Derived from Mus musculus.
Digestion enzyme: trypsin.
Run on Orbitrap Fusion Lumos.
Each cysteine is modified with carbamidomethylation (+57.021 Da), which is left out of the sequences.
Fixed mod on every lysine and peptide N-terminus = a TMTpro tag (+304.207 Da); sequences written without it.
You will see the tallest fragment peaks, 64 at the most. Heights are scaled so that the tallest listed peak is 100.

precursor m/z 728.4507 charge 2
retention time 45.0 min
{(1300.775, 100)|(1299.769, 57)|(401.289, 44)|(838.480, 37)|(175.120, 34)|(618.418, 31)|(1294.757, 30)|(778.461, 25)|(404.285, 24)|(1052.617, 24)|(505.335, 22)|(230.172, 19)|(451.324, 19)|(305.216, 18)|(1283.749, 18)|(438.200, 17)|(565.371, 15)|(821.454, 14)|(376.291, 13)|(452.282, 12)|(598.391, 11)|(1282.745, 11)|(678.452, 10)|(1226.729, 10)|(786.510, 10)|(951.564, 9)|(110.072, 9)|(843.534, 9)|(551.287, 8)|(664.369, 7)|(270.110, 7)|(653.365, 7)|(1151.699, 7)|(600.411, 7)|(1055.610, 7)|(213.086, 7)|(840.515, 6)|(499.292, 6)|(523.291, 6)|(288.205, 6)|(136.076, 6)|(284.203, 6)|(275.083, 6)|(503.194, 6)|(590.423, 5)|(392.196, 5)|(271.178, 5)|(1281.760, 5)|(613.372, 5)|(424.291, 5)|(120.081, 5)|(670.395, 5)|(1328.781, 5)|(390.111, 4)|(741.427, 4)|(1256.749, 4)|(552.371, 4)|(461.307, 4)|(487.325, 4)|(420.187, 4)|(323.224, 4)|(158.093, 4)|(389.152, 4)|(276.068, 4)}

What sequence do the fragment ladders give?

Precursor: m/z 728.4507; charge: 2+; neutral mass: 1454.887 Da.

y series | from C-terminus | start H2O + H+ (19.018):
y1 175.120: +156.102 = R
y2 288.205: +113.085 = L/I
y3 401.289: +113.084 = L/I
y5 613.372: +212.083 = maybe D + P; order not shown
y6 670.395: +57.023 = G
y7 741.427: +71.032 = A
y8 838.480: +97.053 = P
y9 951.564: +113.084 = L/I
y10 1052.617: +101.053 = T
The gap from the last y ion to the whole peptide (MH+) is 403.28, which corresponds to V with the terminal +304.21

Starting from a proton (1.007), the b series reads from the N-terminus:
b1 404.285: +403.278 = V with the terminal +304.21
b2 505.335: +101.050 = T
b3 618.418: +113.083 = L/I
b5 786.510: +168.092 = maybe A + P; order not shown
b6 843.534: +57.024 = G
b8 1055.610: +212.076 = maybe D + P; order not shown
Going from the last b ion to the whole peptide (MH+ minus water): 382.27 = a gap (residues unknown)

That gives VTLPAG<gap 212.076>LLR; these steps do not settle the rest. I and L are not distinguished.

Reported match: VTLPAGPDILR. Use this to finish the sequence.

212.076: PD, 212.080 by calculation
Its calculated mass is 1454.878 Da, and the precursor gives 1454.887.

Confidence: secure, 99%
Marked peaks:
401.289,y3
838.480,y8
175.120,y1
618.418,b3
404.285,b1
1052.617,y10
505.335,b2
305.216,cleaved tag
438.200,internal PAGPD
821.454,y8-NH3
376.291,a1
786.510,b5
951.564,y9
843.534,b6
551.287,internal PAGPDI
270.110,internal GPD
653.365,y6-NH3
600.411,b3-H2O
1055.610,b8
213.086,internal PD
499.292,y4-NH3
288.205,y2
590.423,a3
271.178,y2-NH3
613.372,y5
670.395,y6
741.427,y7
487.325,b2-H2O
158.093,y1-NH3